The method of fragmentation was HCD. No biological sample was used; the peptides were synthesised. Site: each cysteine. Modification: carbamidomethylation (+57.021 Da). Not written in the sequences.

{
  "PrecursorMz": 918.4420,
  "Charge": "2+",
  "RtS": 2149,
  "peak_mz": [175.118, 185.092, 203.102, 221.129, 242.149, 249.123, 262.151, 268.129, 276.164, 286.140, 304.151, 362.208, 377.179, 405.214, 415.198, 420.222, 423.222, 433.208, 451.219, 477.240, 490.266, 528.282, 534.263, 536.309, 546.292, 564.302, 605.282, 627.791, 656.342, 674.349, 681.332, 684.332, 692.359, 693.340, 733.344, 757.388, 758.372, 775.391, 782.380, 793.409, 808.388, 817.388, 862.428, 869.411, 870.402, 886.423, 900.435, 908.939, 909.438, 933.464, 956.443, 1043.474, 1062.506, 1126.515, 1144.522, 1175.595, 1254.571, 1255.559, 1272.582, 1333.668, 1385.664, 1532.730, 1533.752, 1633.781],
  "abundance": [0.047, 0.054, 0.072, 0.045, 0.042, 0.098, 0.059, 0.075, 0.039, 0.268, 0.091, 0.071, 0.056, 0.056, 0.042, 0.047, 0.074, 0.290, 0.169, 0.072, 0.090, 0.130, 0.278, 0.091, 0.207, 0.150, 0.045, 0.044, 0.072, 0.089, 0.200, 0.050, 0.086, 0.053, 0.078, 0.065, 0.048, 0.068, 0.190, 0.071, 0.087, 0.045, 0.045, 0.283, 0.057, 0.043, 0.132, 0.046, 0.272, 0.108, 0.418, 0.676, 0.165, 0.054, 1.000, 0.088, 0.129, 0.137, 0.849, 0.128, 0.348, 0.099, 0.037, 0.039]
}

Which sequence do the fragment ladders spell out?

The neutral mass calculated from the precursor m/z 918.4420 and charge 2+ is 1834.869 Da.

y ladder, starting at 19.018 for water plus a proton, read from the C-terminus:
y1 175.118: +156.100 = R
y2 276.164: +101.046 = T
y4 420.222: +144.058 = perhaps G + S (order unknown)
y5 477.240: +57.018 = G
y6 534.263: +57.023 = G
y7 681.332: +147.069 = F
y8 782.380: +101.048 = T
y9 869.411: +87.031 = S
y10 956.443: +87.032 = S
y11 1043.474: +87.031 = S
y12 1144.522: +101.048 = T
y13 1272.582: +128.060 = Q
y14 1385.664: +113.082 = L/I
y15 1532.730: +147.066 = F
y16 1633.781: +101.051 = T
What remains between the final y ion and the whole peptide (MH+)? 202.10 = perhaps A + M, or T + T (order unknown)

b ladder, starting at 1.007 for a proton, read from the N-terminus:
b2 203.102: +202.095 = perhaps A + M, or T + T (order unknown)
b3 304.151: +101.049 = T
b4 451.219: +147.068 = F
b5 564.302: +113.083 = L/I
b6 692.359: +128.057 = Q
b7 793.409: +101.050 = T

From these steps alone: <202.095>TFLQTSSSTFGG<144.058>TR. L is written for L/I.

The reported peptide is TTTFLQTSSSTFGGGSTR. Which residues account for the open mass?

202.095: TT, 202.095 by calculation
144.058: GS, 144.053 by calculation
The peptide's calculated mass is 1834.870 Da.

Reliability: 99%
Interpreted peaks: 175.118 y1 | 276.164 y2 | 420.222 y4 | 477.240 y5 | 534.263 y6 | 681.332 y7 | 782.380 y8 | 869.411 y9 | 956.443 y10 | 1043.474 y11 | 1144.522 y12 | 1272.582 y13 | 1385.664 y14 | 693.340 y14^2 | 1532.730 y15 | 1633.781 y16 | 817.388 y16^2 | 203.102 b2 | 304.151 b3 | 451.219 b4 | 564.302 b5 | 692.359 b6 | 793.409 b7 | 1126.515 y12-H2O | 1254.571 y13-H2O | 1255.559 y13-NH3 | 627.791 y13-H2O^2 | 684.332 y14-H2O^2 | 808.388 y16-H2O^2 | 185.092 b2-H2O | 286.140 b3-H2O | 433.208 b4-H2O | 546.292 b5-H2O | 674.349 b6-H2O | 775.391 b7-H2O | 862.428 b8-H2O | 423.222 a4 | 536.309 a5 | 909.438 prec-H2O^2 | 221.129 int TF-CO | 242.149 int LQ | 249.123 int TF | 362.208 int TFL | 490.266 int TFLQ